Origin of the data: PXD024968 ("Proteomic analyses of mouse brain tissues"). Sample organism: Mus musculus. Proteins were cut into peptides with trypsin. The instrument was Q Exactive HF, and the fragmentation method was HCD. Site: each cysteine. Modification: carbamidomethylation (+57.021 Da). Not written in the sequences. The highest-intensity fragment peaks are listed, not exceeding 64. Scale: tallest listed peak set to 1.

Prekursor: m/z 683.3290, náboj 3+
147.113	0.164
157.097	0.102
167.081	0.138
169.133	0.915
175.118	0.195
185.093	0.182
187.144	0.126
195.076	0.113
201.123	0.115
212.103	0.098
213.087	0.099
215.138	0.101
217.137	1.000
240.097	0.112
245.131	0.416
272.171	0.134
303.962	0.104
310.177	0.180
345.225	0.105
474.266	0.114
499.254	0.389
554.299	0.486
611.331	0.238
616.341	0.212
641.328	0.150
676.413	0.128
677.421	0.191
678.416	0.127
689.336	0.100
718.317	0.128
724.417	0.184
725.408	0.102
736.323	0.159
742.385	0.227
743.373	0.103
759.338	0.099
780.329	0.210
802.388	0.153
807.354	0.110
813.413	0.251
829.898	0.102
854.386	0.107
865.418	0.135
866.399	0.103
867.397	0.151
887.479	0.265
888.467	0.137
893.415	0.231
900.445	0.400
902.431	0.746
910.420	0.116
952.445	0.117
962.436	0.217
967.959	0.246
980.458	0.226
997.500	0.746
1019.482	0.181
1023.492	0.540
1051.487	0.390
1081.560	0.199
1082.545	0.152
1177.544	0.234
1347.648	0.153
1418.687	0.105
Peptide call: no reliable match
Neutral mass: 2046.965 Da